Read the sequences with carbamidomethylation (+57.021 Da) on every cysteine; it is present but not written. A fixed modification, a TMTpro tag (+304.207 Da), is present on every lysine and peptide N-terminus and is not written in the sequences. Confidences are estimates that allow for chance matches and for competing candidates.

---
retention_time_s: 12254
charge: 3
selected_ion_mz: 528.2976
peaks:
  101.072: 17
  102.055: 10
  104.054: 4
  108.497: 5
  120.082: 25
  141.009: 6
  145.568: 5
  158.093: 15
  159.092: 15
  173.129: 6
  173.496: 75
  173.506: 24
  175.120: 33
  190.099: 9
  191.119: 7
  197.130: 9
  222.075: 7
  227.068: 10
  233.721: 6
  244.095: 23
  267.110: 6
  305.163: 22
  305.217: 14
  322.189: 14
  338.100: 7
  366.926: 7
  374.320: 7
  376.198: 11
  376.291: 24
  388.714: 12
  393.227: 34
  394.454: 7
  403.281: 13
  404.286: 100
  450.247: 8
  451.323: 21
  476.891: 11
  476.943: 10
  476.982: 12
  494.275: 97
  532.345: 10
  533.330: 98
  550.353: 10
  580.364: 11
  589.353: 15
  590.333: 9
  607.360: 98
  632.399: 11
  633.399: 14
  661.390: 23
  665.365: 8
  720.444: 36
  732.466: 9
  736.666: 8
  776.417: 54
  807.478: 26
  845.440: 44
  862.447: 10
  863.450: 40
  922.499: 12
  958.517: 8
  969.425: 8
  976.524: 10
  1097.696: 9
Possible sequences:
  VEQDSLLTAFR | 99%
Mods: only the fixed ones
Calculated mass: 1581.8687 Da
Error: +1.4 ppm
Explained intensity: 70%
Cleavages seen: 10 of 10
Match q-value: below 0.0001
From protein: Ataxin-10 (Atxn10, P28658)
Species: Mus musculus
Precursor neutral mass: 1581.871 Da
Order taken from the database: none
Interpreted peaks: imm Q at 101.07; imm E at 102.06; imm F at 120.08; y1-NH3 at 158.09; y1 at 175.12; int(QD) at 244.10; y2-NH3 at 305.16; cleaved tag at 305.22; y2 at 322.19; y3-NH3 at 376.20; a1 at 376.29; y3 at 393.23; b1 at 404.29; y4 at 494.28; b2 at 533.33; y5-H2O at 589.35; y5-NH3 at 590.33; y5 at 607.36; a3 at 633.40; b3 at 661.39; y6 at 720.44; b4 at 776.42; y7 at 807.48; b5-H2O at 845.44; b5 at 863.45; y8 at 922.50; b6-H2O at 958.52; b6 at 976.52

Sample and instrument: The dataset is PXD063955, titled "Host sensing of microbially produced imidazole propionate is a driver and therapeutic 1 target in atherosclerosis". The biological source of the sample is Mus musculus. Digestion enzyme: trypsin. Tandem mass spectra were obtained on Orbitrap Fusion by means of HCD fragmentation.